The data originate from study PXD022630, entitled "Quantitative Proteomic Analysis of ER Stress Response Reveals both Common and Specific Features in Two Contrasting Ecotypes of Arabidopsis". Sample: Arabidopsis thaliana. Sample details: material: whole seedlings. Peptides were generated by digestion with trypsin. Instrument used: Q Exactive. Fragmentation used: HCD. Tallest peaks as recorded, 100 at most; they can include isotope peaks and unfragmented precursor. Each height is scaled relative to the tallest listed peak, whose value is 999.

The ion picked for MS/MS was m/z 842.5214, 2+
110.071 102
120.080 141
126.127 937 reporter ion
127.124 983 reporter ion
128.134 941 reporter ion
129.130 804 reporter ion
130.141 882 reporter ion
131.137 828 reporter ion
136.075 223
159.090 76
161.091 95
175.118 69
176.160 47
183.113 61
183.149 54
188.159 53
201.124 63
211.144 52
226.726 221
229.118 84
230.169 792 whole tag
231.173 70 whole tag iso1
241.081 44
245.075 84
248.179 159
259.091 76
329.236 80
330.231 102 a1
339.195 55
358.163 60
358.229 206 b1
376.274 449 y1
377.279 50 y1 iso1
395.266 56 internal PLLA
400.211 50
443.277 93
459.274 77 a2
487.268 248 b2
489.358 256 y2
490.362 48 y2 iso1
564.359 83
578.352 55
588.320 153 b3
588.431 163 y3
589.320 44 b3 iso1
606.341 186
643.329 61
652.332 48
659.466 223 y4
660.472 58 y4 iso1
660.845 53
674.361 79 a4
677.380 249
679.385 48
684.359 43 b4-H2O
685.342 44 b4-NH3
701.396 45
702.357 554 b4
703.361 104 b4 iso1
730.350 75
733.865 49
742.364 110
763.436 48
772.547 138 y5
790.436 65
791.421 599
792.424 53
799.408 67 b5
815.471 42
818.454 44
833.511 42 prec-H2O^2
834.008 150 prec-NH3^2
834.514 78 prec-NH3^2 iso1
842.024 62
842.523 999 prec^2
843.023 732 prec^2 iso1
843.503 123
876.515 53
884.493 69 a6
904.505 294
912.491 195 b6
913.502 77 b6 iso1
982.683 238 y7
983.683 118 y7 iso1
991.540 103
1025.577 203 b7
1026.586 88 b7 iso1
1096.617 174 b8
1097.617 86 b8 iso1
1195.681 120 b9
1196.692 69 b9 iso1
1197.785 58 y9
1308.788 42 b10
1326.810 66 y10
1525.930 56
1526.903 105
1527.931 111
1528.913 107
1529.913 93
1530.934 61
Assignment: [TMT6plex]-QETNPLLAVLK[TMT6plex] - firm
PTMs: a TMT 6/10/11-plex tag on the N-terminus and a TMT 6/10/11-plex tag on K11; Chemical formula: C71[13C]8H136N16[15N]2O21; Calculated mass: 1683.0337 Da; Intensity explained: 72%; Cleavages seen: 10 of 10; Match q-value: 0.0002; Precursor neutral mass: 1683.028 Da; Order taken from the database: none
Apparently also in the isolation window: [TMT6plex]-VNYANISTNNYALDEVEEVAA/3 at m/z 843.41, with 161.091 = y2 | 443.277 = b2 | 606.341 = b3 | 677.380 = b4 | 791.421 = b5 | 904.505 = b6 | 991.540 = b7